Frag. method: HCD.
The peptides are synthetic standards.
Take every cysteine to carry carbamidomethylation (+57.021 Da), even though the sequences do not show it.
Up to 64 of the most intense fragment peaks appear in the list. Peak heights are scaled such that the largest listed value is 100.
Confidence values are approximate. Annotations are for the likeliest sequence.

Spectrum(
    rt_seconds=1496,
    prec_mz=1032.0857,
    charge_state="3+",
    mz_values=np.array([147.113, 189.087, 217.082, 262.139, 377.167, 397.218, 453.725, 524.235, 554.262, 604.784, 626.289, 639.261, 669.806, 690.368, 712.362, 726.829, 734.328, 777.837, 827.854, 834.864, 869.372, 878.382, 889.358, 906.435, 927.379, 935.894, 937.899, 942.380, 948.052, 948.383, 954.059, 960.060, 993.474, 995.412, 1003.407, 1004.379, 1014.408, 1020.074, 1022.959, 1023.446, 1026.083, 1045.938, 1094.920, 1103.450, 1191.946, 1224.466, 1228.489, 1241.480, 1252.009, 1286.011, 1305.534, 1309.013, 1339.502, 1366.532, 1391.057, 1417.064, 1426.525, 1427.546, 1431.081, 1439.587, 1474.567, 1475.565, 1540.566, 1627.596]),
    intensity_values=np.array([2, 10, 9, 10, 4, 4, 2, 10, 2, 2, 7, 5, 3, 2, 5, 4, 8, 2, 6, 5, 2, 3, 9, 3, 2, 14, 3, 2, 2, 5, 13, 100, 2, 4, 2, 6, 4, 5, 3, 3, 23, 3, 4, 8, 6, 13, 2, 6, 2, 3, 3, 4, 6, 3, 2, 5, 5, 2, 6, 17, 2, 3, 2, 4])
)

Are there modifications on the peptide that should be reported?
None.

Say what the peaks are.
147.113 (y1); 189.087 (y3++); 217.082 (b2); 262.139 (y2); 377.167 (y3); 397.218 (int. PGNK); 453.725 (b9++); 524.235 (y4); 554.262 (b11++); 604.784 (b12++); 639.261 (y5); 712.362 (b7); 734.328 (b15++); 777.837 (b16++); 834.864 (b17++); 869.372 (b18-H2O++); 878.382 (b18++); 889.358 (y7); 906.435 (b9); 927.379 (b19-NH3++); 935.894 (b19++); 960.060 (y27+++); 993.474 (b10); 1004.379 (y8); 1026.083 (precursor-H2O+++); 1045.938 (b21++); 1103.450 (b22++); 1191.946 (y22++); 1224.466 (y10); 1228.489 (b24++); 1241.480 (y23++); 1286.011 (b25++); 1305.534 (y24++); 1339.502 (y11); 1391.057 (y26++); 1417.064 (b27++); 1426.525 (y12); 1431.081 (y27-NH3++); 1439.587 (y27++); 1474.567 (b28++); 1540.566 (y13); 1627.596 (y14)

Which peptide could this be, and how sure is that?
1. SEPGNKVGHSNTGSDSNSDGYDSYDFDDK [very high]